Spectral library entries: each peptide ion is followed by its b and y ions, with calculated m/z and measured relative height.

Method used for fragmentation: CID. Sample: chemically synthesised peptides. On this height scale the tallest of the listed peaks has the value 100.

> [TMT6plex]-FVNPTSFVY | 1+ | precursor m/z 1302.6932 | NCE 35
377.239 ... 4 [b1]
476.307 ... 11 [b2]
590.350 ... 35 [b3]
687.403 ... 3 [b4]
713.350 ... 4 [y6]
788.450 ... 13 [b5]
827.393 ... 2 [y7]
875.482 ... 25 [b6]
1022.551 ... 53 [b7]
1121.619 ... 100 [b8]

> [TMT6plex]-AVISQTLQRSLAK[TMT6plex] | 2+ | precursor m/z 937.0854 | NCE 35
301.207 ... 23 [b1]
376.276 ... 95 [y1]
400.276 ... 59 [b2]
447.313 ... 27 [y2]
513.360 ... 41 [b3]
522.840 ... 14 [y7 2+]
560.397 ... 23 [y3]
573.364 ... 9 [y8 2+]
600.392 ... 23 [b4]
613.875 ... 9 [b9 2+]
637.393 ... 14 [y9 2+]
647.429 ... 41 [y4]
657.391 ... 27 [b10 2+]
680.909 ... 18 [y10 2+]
713.933 ... 27 [b11 2+]
728.450 ... 27 [b5]
737.451 ... 45 [y11 2+]
749.451 ... 41 [b12 2+]
786.985 ... 27 [y12 2+]
803.530 ... 82 [y5]
829.498 ... 100 [b6]
942.582 ... 14 [b7]
1044.673 ... 18 [y7]
1070.641 ... 18 [b8]
1145.720 ... 36 [y8]
1226.742 ... 32 [b9]
1273.779 ... 27 [y9]
1313.774 ... 18 [b10]
1360.811 ... 86 [y10]
1426.858 ... 32 [b11]
1473.895 ... 77 [y11]
1497.895 ... 77 [b12]
1572.964 ... 27 [y12]

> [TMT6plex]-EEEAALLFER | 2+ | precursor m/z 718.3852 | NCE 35
304.162 ... 3 [y2]
359.213 ... 21 [b1]
451.230 ... 8 [y3]
488.255 ... 31 [b2]
539.282 ... 1 [y9 2+]
564.314 ... 15 [y4]
617.298 ... 38 [b3]
677.398 ... 11 [y5]
688.335 ... 30 [b4]
748.435 ... 9 [y6]
759.372 ... 57 [b5]
819.472 ... 49 [y7]
872.456 ... 100 [b6]
948.515 ... 30 [y8]
985.540 ... 67 [b7]
1077.557 ... 33 [y9]
1132.609 ... 20 [b8]
1261.651 ... 33 [b9]

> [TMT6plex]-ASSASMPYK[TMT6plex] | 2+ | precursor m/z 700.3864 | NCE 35
301.207 ... 10 [b1]
376.276 ... 28 [y1]
388.239 ... 9 [b2]
475.271 ... 16 [b3]
506.770 ... 2 [y7 2+]
539.339 ... 8 [y2]
546.308 ... 20 [b4]
550.286 ... 1 [y8 2+]
633.341 ... 42 [b5]
636.392 ... 100 [y3]
764.381 ... 44 [b6]
767.432 ... 17 [y4]
854.464 ... 22 [y5]
861.434 ... 4 [b7]
925.501 ... 13 [y6]
1012.534 ... 10 [y7]
1024.497 ... 10 [b8]
1099.566 ... 22 [y8]

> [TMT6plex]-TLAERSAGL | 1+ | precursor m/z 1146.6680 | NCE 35
331.218 ... 7 [b1]
444.302 ... 44 [b2]
503.294 ... 98 [y5]
515.339 ... 51 [b3]
632.336 ... 7 [y6]
644.382 ... 82 [b4]
703.373 ... 18 [y7]
800.483 ... 100 [b5]
816.457 ... 27 [y8]
887.515 ... 26 [b6]
958.552 ... 25 [b7]
1015.573 ... 77 [b8]